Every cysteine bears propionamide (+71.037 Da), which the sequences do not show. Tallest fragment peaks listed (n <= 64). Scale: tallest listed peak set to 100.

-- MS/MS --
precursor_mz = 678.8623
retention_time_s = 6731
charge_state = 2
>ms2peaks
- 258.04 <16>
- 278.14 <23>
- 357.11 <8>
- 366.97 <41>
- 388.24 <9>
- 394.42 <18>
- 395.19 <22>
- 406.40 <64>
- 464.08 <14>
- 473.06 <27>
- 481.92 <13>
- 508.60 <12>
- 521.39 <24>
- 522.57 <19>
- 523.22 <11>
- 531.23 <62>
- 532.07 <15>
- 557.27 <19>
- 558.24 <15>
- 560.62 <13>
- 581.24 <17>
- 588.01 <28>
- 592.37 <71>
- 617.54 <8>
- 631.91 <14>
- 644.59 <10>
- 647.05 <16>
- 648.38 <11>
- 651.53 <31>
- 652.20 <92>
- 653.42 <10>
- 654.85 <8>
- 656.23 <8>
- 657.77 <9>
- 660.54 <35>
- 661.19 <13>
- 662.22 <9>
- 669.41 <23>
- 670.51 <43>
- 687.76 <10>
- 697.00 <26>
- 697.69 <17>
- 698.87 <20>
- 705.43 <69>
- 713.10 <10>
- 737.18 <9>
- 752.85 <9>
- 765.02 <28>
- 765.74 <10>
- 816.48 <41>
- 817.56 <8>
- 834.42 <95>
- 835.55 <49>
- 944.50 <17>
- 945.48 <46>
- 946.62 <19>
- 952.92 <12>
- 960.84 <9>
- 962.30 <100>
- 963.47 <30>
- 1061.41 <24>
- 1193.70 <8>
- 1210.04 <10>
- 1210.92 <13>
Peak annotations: y2 or b3-18 (278.14), y3-18 (388.24), b4 (395.19), y3 (406.40), y8^2+ (481.92), y4 (521.39), b5 (523.22), y9^2+ (531.23), y10^2+ (588.01), y5 (592.37), b6 (652.20), y6 (705.43), y7 (834.42), y7 isotope (835.55), y8-18 (944.50), y8 (962.30), y8 isotope (963.47), y9 or b10-18 (1061.41)
Peptide: [Gln->pyro-Glu]-QAIVQEIADKMK [0.99]
Mass error: -1.4 ppm
Share of listed intensity explained: 51%

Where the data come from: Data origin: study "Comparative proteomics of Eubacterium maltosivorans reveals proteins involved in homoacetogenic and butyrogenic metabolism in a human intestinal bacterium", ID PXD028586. The sample originates from Eubacterium maltosivorans. Conditions of this sample: material: cells; time: late exponential phase. Digestion enzyme: trypsin. Instrument = LTQ Orbitrap; fragmentation = CID. Expect fragment mass errors of up to 0.5 m/z.